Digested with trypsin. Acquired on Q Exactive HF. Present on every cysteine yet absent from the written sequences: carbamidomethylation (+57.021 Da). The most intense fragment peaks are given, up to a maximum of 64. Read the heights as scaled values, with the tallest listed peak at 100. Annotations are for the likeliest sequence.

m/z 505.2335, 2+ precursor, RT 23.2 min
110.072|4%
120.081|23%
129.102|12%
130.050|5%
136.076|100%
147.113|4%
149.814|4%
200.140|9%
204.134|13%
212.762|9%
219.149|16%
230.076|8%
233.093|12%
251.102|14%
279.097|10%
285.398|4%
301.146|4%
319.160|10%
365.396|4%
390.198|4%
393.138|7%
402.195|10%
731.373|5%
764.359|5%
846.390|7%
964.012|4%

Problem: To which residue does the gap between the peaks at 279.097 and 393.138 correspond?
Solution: Taking the difference yields 114.041, in agreement with asparagine (N), residue mass 114.043.

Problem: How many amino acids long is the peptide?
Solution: 9 amino acid residues.

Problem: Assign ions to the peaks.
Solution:
129.102	y(1)-H2O
136.076	Imm-Y
147.113	y(1)
204.134	y(2)
230.076	internal-DN
251.102	a(2)
279.097	b(2)
301.146	y(3)-H2O
319.160	y(3)
390.198	y(4)
393.138	b(3)
731.373	y(7)
846.390	y(8)

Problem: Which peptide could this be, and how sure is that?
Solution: YDNINADGK - confident, 99%

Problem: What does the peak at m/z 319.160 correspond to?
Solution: m/z 319.160 represents y(3), namely the last 3 residues (DGK), charge 1+.